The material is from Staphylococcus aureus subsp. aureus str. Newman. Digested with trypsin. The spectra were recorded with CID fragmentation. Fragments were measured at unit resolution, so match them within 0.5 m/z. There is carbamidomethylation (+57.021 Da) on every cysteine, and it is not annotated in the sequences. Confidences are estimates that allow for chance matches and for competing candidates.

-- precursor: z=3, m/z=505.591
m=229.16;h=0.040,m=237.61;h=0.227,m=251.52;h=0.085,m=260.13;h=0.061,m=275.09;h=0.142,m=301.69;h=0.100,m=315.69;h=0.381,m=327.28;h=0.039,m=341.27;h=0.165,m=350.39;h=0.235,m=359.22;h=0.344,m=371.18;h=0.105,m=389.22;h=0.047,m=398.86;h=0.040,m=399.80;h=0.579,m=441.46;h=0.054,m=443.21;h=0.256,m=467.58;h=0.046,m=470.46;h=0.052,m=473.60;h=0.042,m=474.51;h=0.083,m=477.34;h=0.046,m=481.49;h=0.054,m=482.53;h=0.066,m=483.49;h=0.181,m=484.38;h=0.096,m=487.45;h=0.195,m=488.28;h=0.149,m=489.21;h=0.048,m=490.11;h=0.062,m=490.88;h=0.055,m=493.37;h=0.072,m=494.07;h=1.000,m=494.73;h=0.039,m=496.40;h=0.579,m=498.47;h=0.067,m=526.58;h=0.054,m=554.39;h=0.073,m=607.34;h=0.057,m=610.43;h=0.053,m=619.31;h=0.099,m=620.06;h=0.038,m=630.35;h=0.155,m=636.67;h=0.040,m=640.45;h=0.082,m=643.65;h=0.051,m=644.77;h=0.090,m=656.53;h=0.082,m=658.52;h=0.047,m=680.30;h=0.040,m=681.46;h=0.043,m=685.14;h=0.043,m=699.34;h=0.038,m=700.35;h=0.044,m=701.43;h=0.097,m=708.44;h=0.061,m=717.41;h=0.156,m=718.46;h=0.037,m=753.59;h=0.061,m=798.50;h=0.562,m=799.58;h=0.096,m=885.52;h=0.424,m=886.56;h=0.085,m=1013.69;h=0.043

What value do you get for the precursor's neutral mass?
In daltons, 1513.751, from (m/z − 1.00728) × 3.

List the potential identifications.
HHNIQSPFLYMK, probability 99%

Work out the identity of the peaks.
- y4, 554.39
- y5, 701.43
- y6, 798.50
- y6++, 399.80
- y7, 885.52
- y7++, 443.21
- y8, 1013.69
- b2, 275.09
- b3, 389.22
- b5, 630.35
- b5++, 315.69
- b6, 717.41
- b6++, 359.22
- b8++, 481.49
- b10++, 619.31
- b3-H2O, 371.18
- b6-H2O, 699.34
- b6-NH3, 700.35
- b6-H2O++, 350.39
- b6 isotope, 718.46
- y6 isotope, 799.58
- y7 isotope, 886.56

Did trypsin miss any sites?
None.

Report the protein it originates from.
Uncharacterized protein (NWMN_0685, A0A0H3K7J3), residues 64 to 75.